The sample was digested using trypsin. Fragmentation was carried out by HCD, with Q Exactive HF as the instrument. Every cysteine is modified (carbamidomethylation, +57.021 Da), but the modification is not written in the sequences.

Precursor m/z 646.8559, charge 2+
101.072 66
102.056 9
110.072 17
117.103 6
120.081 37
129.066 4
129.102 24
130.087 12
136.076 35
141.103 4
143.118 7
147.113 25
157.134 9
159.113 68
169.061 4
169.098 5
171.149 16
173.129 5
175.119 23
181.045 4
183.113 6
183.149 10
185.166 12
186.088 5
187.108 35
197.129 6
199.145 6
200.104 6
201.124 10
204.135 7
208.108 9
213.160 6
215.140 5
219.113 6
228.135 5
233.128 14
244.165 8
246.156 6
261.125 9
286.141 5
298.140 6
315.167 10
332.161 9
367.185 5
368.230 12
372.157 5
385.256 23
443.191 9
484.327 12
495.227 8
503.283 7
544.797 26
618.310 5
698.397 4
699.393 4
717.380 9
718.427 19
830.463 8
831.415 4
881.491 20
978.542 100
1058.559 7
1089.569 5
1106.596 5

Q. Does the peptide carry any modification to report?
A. No modifications to list.

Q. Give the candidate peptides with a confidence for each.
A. SVQPYAYVPLR [0.99]

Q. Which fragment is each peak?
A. 101.072: Q immonium, 136.076: Y immonium, 159.113: a2, 169.098: b2-H2O, 175.119: y1, 187.108: b2, 197.129: VP internal, 228.135: VQ internal, 233.128: PY-CO internal, 261.125: PY internal, 298.140: b3-NH3, 315.167: b3, 332.161: PYA internal, 368.230: y3-NH3, 385.256: y3, 484.327: y4, 495.227: PYAY internal, 718.427: y6, 881.491: y7, 978.542: y8, 1089.569: y9-NH3, 1106.596: y9

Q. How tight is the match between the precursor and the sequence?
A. The error is +3.7 ppm relative to the theoretical m/z of 646.8535.

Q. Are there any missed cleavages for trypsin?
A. Zero missed sites.

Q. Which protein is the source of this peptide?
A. Ribosomal RNA-processing protein 12-like conserved domain-containing protein (CELE_Y46E12BL.2, Q965N8, Caenorhabditis elegans), residues 1296 to 1306.

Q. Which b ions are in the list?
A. b2 and b3.